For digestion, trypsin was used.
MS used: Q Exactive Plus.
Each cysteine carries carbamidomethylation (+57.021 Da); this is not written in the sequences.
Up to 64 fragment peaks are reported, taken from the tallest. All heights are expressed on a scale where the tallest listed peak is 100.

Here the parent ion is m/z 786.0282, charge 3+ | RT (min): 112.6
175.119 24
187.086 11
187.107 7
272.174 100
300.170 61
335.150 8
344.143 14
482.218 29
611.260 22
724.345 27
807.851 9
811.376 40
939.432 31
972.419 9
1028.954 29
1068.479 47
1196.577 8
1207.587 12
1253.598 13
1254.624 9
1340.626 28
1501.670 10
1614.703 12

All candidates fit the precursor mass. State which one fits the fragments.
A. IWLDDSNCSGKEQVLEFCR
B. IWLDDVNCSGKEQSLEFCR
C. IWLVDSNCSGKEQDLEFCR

Candidate B: IWLDDVNCSGKEQSLEFCR. Matched b and y ions by option: 8 for A, 16 for B and 8 for C.

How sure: firm, 99%
Labelled peaks: y1 (175.119), a2 (272.174), b2 (300.170), y2 (335.150), int LDD (344.143), y3 (482.218), y4 (611.260), y5 (724.345), y13++ (807.851), y6 (811.376), y7 (939.432), y16++ (972.419), y17++ (1028.954), y8 (1068.479), y9 (1196.577), y10 (1253.598), y11 (1340.626), y13 (1614.703)